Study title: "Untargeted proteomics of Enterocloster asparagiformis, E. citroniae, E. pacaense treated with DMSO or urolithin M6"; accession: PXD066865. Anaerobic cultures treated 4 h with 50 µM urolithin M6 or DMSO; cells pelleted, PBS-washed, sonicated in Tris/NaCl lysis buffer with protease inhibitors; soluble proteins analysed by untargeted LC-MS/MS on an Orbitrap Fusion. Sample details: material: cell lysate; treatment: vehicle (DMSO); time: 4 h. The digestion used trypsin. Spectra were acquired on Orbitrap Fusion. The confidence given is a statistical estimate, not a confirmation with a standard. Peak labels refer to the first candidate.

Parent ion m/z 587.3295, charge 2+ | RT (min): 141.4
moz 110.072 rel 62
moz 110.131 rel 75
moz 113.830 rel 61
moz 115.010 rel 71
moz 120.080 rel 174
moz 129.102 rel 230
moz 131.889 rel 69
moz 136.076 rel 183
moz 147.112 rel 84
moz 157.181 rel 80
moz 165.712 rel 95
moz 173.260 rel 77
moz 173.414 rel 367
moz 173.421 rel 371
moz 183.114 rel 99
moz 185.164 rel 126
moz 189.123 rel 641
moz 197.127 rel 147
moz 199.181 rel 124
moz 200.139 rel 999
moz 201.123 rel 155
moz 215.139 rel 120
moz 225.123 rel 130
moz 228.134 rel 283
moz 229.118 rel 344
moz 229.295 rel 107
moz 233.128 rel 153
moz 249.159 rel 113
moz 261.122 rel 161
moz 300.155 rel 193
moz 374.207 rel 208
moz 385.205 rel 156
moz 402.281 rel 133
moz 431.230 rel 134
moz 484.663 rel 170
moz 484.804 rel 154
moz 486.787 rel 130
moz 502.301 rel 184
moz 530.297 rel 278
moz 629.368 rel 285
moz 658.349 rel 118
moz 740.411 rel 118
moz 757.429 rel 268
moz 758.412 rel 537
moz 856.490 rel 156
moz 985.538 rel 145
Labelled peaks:
m/z 189.123: y2
m/z 228.134: b2
m/z 658.349: b6
m/z 757.429: b7
m/z 856.490: b8
m/z 985.538: b9
m/z 300.155: y3-H2O
m/z 740.411: b7-NH3
m/z 200.139: a2
m/z 374.207: internal-LPY
m/z 385.205: internal-GVVE
m/z 431.230: internal-PYIG
m/z 530.297: internal-PYIGV
m/z 629.368: internal-PYIGVV
m/z 136.076: imm. Y
Likeliest peptide: NLPYIGVVELG
Estimated confidence: 99%
Theoretical neutral mass: 1172.6441 Da; Source protein: Hypoxanthine phosphoribosyltransferase (hpt, C0DBI6); Protein's organism: [Clostridium] asparagiforme; Observed mass: 1172.644 Da; Order not fixed by the main ion series: N1-L2, P3-G6, L10-G11